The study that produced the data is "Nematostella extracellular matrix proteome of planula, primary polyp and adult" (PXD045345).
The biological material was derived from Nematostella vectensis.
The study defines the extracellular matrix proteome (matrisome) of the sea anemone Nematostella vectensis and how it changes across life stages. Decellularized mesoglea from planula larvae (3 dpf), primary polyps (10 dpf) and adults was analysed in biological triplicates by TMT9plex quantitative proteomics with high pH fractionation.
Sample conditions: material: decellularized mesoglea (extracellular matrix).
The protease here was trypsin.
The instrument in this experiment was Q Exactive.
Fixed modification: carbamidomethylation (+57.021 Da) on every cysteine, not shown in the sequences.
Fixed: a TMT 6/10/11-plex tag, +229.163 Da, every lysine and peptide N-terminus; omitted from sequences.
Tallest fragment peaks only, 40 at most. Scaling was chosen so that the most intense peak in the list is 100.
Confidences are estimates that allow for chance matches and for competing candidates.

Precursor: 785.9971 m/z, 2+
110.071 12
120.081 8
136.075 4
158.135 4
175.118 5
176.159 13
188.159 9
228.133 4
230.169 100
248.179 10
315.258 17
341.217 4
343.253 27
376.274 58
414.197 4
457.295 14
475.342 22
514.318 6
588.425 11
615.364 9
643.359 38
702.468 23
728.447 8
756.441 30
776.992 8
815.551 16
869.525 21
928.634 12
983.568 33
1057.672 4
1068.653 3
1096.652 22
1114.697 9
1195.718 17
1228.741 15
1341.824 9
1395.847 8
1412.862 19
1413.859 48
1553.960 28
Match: LNGEIINLVK - 99%
Mass error: -4.0 ppm
Intensity explained: 75%
Cleavages seen: 9 of 9
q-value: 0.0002
Protein: Fibronectin type-III domain-containing protein (NEMVEDRAFT_v1g242265, A7S1W3)
Protein's organism: Nematostella vectensis
Precursor neutral mass: 1569.980 Da
Residues the ladder does not order: none
Peaks accounted for: 376.274 [y1], 475.342 [y2], 588.425 [y3], 702.468 [y4], 815.551 [y5], 928.634 [y6], 1057.672 [y7], 1114.697 [y8], 1228.741 [y9], 343.253 [b1], 457.295 [b2], 514.318 [b3], 643.359 [b4], 756.441 [b5], 869.525 [b6], 983.568 [b7], 1096.652 [b8], 1195.718 [b9], 315.258 [a1], 615.364 [a4], 728.447 [a5], 1068.653 [a8], 776.992 [precursor-H2O++], 228.133 [internal IN], 341.217 [internal IIN], 414.197 [internal NGEI], 230.169 [whole tag]